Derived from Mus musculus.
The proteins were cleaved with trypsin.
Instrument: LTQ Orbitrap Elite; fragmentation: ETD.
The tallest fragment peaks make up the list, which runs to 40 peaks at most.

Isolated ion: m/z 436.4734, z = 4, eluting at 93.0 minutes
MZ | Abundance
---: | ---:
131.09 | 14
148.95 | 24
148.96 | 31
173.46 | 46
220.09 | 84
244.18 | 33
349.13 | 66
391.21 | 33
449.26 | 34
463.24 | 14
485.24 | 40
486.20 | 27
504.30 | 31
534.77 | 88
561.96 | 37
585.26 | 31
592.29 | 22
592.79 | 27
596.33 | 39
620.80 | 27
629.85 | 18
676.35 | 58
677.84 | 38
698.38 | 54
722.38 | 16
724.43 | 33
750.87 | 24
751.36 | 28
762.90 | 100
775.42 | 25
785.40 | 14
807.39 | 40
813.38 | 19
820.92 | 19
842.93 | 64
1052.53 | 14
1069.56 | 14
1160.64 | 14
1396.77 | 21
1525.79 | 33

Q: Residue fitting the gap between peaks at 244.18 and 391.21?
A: Gap of 147.03 observed, consistent with residue mass 147.04 for methionine (M) with oxidation.

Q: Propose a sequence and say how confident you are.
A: SDEHVDIRVDGLM[+15.9949]LK, probability 0.99

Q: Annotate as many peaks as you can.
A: 131.09 z1 | 220.09 c2 | 244.18 z2 | 349.13 c3 | 391.21 z3 | 485.24 c8++ | 486.20 c4 | 504.30 z4 | 534.77 c9++ | 585.26 c5 | 592.29 c10++ | 592.79 c10++ 13C | 620.80 c11++ | 629.85 z11++ | 676.35 z6 | 698.38 z12++ | 750.87 c13++ | 751.36 c13++ 13C | 762.90 z13++ | 775.42 z7 | 807.39 c14++ | 813.38 c7 | 1160.64 z10+H | 1396.77 z12+H

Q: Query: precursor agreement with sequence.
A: The error is -1.4 ppm, given a calculated m/z of 436.4740.

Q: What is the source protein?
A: Bridge-like lipid transfer protein family member 3B (Bltp3b, A2RSJ4), residues 567 to 581.